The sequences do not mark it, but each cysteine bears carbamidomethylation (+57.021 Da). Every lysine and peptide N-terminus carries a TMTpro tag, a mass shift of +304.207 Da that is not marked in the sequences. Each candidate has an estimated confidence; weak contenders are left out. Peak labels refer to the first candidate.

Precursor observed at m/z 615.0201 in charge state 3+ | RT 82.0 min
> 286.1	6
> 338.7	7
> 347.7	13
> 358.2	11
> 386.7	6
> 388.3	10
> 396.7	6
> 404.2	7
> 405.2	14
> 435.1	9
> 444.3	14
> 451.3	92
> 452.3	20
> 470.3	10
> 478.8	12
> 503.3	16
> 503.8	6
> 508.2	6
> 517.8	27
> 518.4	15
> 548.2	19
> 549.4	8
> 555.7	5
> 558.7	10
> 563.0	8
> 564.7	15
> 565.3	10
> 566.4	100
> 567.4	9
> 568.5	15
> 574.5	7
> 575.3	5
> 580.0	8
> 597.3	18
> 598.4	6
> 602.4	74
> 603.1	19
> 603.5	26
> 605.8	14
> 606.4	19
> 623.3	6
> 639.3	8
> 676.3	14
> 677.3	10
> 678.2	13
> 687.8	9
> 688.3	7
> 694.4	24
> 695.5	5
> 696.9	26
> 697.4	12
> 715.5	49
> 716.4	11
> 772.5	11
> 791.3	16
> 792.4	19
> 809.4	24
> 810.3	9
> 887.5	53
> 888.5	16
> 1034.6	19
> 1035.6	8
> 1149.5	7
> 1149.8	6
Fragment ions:
m/z 451.3: y1
m/z 566.4: y2
m/z 694.4: y3
m/z 347.7: y3^2
m/z 809.4: y4
m/z 405.2: y4^2
m/z 478.8: y5^2
m/z 564.7: y7^2
m/z 404.2: b1
m/z 503.3: b2
m/z 602.4: b3
m/z 715.5: b4
m/z 772.5: b5
m/z 386.7: b5^2
m/z 887.5: b6
m/z 444.3: b6^2
m/z 1034.6: b7
m/z 517.8: b7^2
m/z 1149.8: b8
m/z 575.3: b8^2
m/z 639.3: b9^2
m/z 696.9: b10^2
m/z 792.4: y4-NH3
m/z 555.7: y7-H2O^2
m/z 574.5: a3
m/z 452.3: y1 iso1
m/z 567.4: y2 iso1
m/z 695.5: y3 iso1
m/z 716.4: b4 iso1
m/z 810.3: y4 iso1
m/z 888.5: b6 iso1
m/z 1035.6: b7 iso1
Best match: VVVLGDFDQDK
Confidence in the match: 0.99
Modified residues: only the fixed ones
Theoretical neutral mass: 1842.0384 Da
Matched intensity: 67%
Backbone bonds with an ion: 10 of 10
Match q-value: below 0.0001

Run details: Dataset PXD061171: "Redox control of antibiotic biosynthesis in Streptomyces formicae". The sample analysed here came from Streptomyces formicae. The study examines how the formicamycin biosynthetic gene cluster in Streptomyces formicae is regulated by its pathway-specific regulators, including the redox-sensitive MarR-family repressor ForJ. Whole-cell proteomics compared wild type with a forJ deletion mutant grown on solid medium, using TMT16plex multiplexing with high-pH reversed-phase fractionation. Proteins were cut into peptides with trypsin. Peptides were fragmented with CID and the spectra were recorded on Orbitrap Eclipse. Fragments were measured at unit resolution, so match them within 0.5 m/z.